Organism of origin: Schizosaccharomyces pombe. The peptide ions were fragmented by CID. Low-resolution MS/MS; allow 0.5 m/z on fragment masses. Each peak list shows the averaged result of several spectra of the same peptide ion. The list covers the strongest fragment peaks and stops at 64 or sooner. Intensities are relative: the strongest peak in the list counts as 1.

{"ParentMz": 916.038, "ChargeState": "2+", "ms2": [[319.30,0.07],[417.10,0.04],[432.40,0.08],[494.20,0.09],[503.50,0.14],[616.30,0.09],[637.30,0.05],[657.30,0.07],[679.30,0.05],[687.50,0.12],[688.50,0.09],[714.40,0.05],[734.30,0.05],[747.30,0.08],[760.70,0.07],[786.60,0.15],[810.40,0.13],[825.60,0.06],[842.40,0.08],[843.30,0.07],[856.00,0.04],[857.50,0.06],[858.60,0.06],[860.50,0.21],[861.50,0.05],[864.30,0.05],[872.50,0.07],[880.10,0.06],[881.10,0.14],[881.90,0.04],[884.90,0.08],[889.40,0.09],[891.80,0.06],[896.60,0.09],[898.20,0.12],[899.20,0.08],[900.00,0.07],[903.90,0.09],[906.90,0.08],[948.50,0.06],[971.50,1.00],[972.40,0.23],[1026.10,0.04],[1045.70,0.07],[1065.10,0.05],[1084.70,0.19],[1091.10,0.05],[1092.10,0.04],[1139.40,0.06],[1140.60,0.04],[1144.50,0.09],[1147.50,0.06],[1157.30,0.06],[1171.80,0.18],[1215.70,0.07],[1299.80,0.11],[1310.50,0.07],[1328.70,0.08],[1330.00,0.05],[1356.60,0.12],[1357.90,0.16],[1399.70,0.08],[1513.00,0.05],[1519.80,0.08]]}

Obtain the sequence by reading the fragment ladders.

Precursor record: m/z 916.038 | charge 2+ | neutral mass 1830.061 Da.

y-ion series, C-terminus onward, starting at 19.018 (water plus a proton):
y? 319.30: +300.28 = possibly H + Y, or N + W
y? 432.40: +113.10 = L/I
y? 503.50: +71.10 = A
y? 616.30: +112.80 = L/I
y? 687.50: +71.20 = A
y? 786.60: +99.10 = V
y? 857.50: +70.90 = A
y? 971.50: +114.00 = tentatively N, or G + G
y? 1084.70: +113.20 = L/I
y? 1171.80: +87.10 = S
y? 1299.80: +128.00 = K/Q
y? 1356.60: +56.80 = G
y? 1519.80: +163.20 = Y
Whole peptide (MH+) minus the last y ion: 311.27 = an unassigned stretch

Take a proton (1.007) as the start and read the b series from the N-terminus:
b? 747.30: +746.29 = an unassigned stretch
b? 860.50: +113.20 = L/I
b? 1045.70: +185.20 = possibly A + N, or G + K/Q
b? 1144.50: +98.80 = V
b? 1215.70: +71.20 = A
b? 1328.70: +113.00 = L/I
b? 1399.70: +71.00 = A
b? 1513.00: +113.30 = L/I
From the last b ion to the whole peptide (MH+ - H2O): 300.06 = possibly H + Y, or N + W

These steps get as far as [311.27 Da]YG(K/Q)SL[114.00 Da]AVALAL[300.28 Da], leaving the gaps open. L stands for leucine or isoleucine, which have the same mass.

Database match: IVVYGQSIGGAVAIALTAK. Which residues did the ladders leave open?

Gap 311.27 -> IVV (311.221)
Gap 114.00 -> GG (114.043)
Gap 300.28 -> TAK (300.180)
Total: 1830.061 Da calculated, 1830.061 Da from the precursor.

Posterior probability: 0.99
Explained peaks:
y3 +TAK	319.30
y4 +L	432.40
y5 +A	503.50
y6 +I	616.30
y7 +A	687.50
y8 +V	786.60
y9 +A	857.50
y11 +GG	971.50
y12 +I	1084.70
y13 +S	1171.80
y14 +Q	1299.80
y15 +G	1356.60
y16 +Y	1519.80
y16²⁺	760.70
y17²⁺ +V	810.40
b7	747.30
b8 +I	860.50
b11 +GGA	1045.70
b12 +V	1144.50
b13 +A	1215.70
b14 +I	1328.70
b15 +A	1399.70
b16 +L	1513.00
y10-H2O	896.60
b8-H2O	842.40
precursor-H2O²⁺	906.90
b8 isotope	861.50
y11 isotope	972.40